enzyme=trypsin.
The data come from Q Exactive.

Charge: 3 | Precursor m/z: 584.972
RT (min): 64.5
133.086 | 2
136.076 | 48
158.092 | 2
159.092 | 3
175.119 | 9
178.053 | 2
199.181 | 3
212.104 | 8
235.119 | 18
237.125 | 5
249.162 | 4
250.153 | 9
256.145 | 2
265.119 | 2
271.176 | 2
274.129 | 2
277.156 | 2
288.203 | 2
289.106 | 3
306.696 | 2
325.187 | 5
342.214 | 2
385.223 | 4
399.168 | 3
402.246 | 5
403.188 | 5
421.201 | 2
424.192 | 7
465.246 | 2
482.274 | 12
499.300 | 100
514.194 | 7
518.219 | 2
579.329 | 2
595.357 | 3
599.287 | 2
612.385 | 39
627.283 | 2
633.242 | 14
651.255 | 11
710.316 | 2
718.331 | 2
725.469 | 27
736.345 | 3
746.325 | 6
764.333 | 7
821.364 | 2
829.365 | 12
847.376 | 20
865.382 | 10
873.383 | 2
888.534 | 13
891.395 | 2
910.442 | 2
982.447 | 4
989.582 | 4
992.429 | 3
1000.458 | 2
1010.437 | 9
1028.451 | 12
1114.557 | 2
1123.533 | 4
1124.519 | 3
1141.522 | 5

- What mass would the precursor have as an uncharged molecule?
  1751.894 Da, where the mass equals 3 times (m/z − 1.00728).

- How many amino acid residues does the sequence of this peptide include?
  Residue count: 14.

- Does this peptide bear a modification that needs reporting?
  Modifications to report: none.

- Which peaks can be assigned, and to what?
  {"175.119": "y1 +R", "288.203": "y2 +L", "402.246": "y3 +N", "499.300": "y4 +P", "250.153": "y4(2+)", "612.385": "y5 +L", "306.696": "y5(2+)", "725.469": "y6 +L", "888.534": "y7 +Y", "989.582": "y8 +T", "235.119": "b2 +HP", "421.201": "b3 +W", "651.255": "b5 +DD", "764.333": "b6 +I", "865.382": "b7 +T", "1028.451": "b8 +Y", "158.092": "y1-17", "271.176": "y2-17", "385.223": "y3-17", "482.274": "y4-17", "595.357": "y5-17", "403.188": "b3-18", "518.219": "b4-18", "633.242": "b5-18", "746.325": "b6-18", "847.376": "b7-18", "424.192": "b7-18(2+)", "1010.437": "b8-18", "1123.533": "b9-18", "736.345": "a6", "1000.458": "a8", "212.104": "PN internal", "237.125": "TY-28 internal", "249.162": "YL-28 internal", "265.119": "TY internal", "277.156": "YL internal", "325.187": "LPN internal", "399.168": "PWD internal", "514.194": "PWDD internal", "627.283": "PWDDI internal", "136.076": "immonium Y", "159.092": "immonium W"}

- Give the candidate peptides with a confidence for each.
  HPWDDITYLLPNLR - secure, 99%

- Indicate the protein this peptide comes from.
  Large ribosomal subunit protein uL30m (FUG_LOCUS356002, A0A2H3FLR4, Gibberella zeae), residues 627 to 640.